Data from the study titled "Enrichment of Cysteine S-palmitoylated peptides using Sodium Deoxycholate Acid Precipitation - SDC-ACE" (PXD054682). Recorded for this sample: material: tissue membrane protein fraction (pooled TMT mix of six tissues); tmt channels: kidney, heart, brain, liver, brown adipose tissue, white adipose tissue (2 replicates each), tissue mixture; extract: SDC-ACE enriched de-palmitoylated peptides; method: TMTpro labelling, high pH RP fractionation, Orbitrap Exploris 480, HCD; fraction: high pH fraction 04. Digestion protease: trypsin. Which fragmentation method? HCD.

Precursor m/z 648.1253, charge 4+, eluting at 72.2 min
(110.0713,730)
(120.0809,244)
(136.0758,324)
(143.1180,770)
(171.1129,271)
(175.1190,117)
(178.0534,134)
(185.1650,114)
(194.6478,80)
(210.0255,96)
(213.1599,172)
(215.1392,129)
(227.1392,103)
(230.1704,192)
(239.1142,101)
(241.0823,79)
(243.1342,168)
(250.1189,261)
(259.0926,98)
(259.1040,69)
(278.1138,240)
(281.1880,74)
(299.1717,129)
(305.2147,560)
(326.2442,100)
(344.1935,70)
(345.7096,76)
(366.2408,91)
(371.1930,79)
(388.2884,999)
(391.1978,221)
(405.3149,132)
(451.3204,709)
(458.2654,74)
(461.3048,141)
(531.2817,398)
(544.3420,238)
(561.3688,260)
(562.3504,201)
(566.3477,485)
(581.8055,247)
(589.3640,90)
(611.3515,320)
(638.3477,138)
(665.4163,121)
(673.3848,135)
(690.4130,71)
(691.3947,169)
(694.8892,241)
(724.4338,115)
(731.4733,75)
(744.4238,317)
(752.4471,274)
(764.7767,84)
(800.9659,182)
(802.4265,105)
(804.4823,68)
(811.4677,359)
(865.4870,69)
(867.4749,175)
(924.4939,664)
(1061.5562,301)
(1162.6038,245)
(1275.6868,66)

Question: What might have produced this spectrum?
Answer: GLQK[TMTpro]EEIVLLTHGDSVDK[TMTpro], probability 99%

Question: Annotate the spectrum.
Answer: imm. H = 110.0713, a2+ = 143.1180, b2+ = 171.1129, internal IV-CO = 185.1650, internal IV = 213.1599, internal LT = 215.1392, internal TH = 239.1142, internal EE-H2O = 241.0823, internal EI = 243.1342, internal EE = 259.0926, b3+ = 299.1717, tag ion = 305.2147, internal IVL = 326.2442, b4++ = 366.2408, y1+ = 451.3204, y7++ = 531.2817, internal K[TMTpro]E-H2O = 544.3420, internal QK[TMTpro] = 561.3688, internal K[TMTpro]E = 562.3504, y2+ = 566.3477, y8++ = 581.8055, y9++ = 638.3477, y3+ = 665.4163, internal K[TMTpro]EE-H2O = 673.3848, internal QK[TMTpro]E = 690.4130, internal K[TMTpro]EE = 691.3947, y10++ = 694.8892, b4+ = 731.4733, y11++ = 744.4238, y4+ = 752.4471, y12++ = 800.9659, internal K[TMTpro]EEI = 804.4823, y13++ = 865.4870, y5+ = 867.4749, y6+ = 924.4939, y7+ = 1061.5562, y8+ = 1162.6038, y9+ = 1275.6868

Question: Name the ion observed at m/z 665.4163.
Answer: It is y3+ at m/z 665.4163: the last 3 residues (VDK), charge 1+.

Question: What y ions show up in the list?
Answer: y1, y2, y3, y4, y5, y6, y7, y8, y9, y10, y11, y12 and y13.

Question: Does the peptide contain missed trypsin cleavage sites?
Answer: After K4; 1 in total.

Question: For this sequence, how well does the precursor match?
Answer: Since the calculated m/z is 648.1240, the error works out to +1.9 ppm.